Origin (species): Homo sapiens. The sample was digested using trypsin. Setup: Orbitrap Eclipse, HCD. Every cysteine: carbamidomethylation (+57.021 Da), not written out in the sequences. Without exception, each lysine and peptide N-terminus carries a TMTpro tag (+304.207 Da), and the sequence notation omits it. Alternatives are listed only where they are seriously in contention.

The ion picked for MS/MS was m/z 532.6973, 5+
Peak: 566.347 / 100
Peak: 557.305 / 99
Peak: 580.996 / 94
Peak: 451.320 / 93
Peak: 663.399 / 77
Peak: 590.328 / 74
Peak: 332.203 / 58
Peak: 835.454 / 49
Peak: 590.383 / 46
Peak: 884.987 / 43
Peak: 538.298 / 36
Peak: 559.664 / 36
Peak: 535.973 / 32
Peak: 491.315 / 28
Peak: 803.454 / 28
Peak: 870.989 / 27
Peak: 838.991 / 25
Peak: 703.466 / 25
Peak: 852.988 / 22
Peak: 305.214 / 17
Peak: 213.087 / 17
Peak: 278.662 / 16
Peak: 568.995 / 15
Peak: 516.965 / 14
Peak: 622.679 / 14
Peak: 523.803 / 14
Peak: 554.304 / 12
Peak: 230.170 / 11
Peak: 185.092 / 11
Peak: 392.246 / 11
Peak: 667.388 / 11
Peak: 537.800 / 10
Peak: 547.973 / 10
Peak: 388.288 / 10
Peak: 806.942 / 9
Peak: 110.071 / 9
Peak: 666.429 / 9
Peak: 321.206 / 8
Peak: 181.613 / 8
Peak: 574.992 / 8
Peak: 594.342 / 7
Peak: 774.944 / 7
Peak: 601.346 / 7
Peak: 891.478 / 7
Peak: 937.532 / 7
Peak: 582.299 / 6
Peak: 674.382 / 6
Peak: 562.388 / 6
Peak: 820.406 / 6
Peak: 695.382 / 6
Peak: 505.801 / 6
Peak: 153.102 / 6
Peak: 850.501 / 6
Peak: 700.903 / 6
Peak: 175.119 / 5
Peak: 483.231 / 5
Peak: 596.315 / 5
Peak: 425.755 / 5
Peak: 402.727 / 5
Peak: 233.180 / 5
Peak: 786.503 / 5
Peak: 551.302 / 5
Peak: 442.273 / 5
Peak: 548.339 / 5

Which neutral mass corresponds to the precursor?
2658.450 Da; that is (m/z − 1.00728) times 5.

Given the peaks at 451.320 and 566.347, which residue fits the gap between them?
The gap is 115.027, which matches aspartate (D), residue mass 115.027.

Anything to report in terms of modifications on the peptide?
Yes: oxidation on M5.

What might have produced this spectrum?
SVVLM(ox)SHLGRPDGVPMPDK
Confidence in the match: high
Close rivals: nothing close

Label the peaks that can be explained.
  566.347 y2
  557.305 b13+++
  451.320 y1
  663.399 y3
  590.328 b14+++
  332.203 y3++
  835.454 b13++
  590.383 b3
  884.987 b14++
  538.298 b12+++
  491.315 b2
  703.466 b4
  305.214 whole tag
  213.087 int. PD
  622.679 b15+++
  185.092 int. PD-CO
  392.246 b1
  537.800 b7++
  806.942 b12++
  110.071 immonium H
  594.342 b8++
  937.532 b6
  562.388 a3
  850.501 b5
  700.903 b10++
  786.503 b5-CH4SO
  548.339 y2-H2O

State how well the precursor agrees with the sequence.
The m/z calculates to 532.6969, so the error is +0.7 ppm.